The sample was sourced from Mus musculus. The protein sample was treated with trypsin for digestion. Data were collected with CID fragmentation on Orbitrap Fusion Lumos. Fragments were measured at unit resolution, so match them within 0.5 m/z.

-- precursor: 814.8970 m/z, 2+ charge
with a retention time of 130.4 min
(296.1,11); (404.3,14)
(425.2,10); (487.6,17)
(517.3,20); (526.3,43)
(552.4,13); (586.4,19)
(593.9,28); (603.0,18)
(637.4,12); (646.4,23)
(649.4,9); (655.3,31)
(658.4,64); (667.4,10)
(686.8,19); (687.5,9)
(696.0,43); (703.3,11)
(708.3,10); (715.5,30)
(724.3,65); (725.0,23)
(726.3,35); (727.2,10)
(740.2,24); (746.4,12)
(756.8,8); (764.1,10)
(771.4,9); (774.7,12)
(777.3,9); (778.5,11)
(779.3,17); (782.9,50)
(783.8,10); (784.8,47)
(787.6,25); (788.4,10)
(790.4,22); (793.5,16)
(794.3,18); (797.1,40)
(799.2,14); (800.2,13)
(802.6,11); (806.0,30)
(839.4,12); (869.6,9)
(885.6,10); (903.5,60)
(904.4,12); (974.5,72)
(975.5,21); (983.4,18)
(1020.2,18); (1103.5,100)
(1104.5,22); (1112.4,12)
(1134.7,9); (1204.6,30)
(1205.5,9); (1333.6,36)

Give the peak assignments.
y3 = 296.1, y4 = 425.2, y5 = 526.3, y6 = 655.3, y7 = 726.3, y8 = 839.4, y10 = 983.4, y11 = 1112.4, b2 = 404.3, b3 = 517.3, b4 = 646.4, b5 = 703.3, b6 = 790.4, b7 = 903.5, b8 = 974.5, b9 = 1103.5, b10 = 1204.6, b11 = 1333.6, y7-H2O = 708.3, b7-H2O = 885.6, parent-H2O++ = 806.0, y7 isotope = 727.2, b7 isotope = 904.4, b8 isotope = 975.5, b9 isotope = 1104.5, b10 isotope = 1205.5

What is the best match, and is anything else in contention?
  [+229.1629]-SSLEGSLAETEGGY: high

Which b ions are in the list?
b2, b3, b4, b5, b6, b7, b8, b9, b10 and b11.